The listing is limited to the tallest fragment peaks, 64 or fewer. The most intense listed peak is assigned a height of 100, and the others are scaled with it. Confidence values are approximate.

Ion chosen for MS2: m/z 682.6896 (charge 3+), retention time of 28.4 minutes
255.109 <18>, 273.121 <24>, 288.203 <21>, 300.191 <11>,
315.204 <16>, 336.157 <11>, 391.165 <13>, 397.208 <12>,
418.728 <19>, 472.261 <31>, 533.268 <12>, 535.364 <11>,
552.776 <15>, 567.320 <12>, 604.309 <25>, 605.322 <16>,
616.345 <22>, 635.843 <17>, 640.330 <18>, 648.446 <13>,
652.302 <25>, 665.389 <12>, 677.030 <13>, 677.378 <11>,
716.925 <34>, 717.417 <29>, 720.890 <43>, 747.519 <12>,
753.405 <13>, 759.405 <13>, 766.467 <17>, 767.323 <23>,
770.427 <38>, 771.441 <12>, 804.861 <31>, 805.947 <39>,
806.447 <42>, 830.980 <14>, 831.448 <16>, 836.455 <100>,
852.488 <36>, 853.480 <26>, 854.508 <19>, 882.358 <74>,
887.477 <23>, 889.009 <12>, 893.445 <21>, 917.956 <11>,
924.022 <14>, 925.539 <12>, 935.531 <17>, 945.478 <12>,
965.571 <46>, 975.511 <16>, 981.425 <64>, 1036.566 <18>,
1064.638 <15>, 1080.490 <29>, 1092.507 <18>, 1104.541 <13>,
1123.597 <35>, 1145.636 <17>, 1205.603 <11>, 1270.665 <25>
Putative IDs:
#1 GNTYAVGLFSTVPVKDSYK (99%)
PTMs: none
Molecular formula: C94H144N22O29
Calculated monoisotopic mass: 2045.0470 Da
Precursor mass error: +0.0 ppm
Matched intensity: 35%
Cleavages seen: 11 of 18
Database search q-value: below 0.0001
From protein: NAD glycohydrolase translocation F5/8 type C domain-containing protein (MXAN_2312, Q1D9Z1)
Residues: 244-262
Measured neutral mass: 2045.047 Da
Order not shown by the fragments: G1-T3, G7-L8, P13-V14, K15-D16, S17-K19
Identified fragments: b3-18 255.109 | b3 273.121 | TYA internal 336.157 | y3 397.208 | y7(2+) 418.728 | y11(2+) 635.843 | y5 640.330 | y13(2+) 720.890 | b15-17(2+) 759.405 | y14(2+) 770.427 | y15(2+) 805.947 | y15(2+) iso1 806.447 | y7 836.455 | y16(2+) 887.477 | y8 935.531 | y9 1036.566 | y10 1123.597 | y11 1270.665

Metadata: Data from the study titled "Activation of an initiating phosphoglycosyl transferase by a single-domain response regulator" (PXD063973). The sample was taken from Myxococcus xanthus DK 1622. Sample conditions: strain: DK1622 background; material: cells. Enzyme: trypsin. Measured on Orbitrap Exploris 480 (HCD).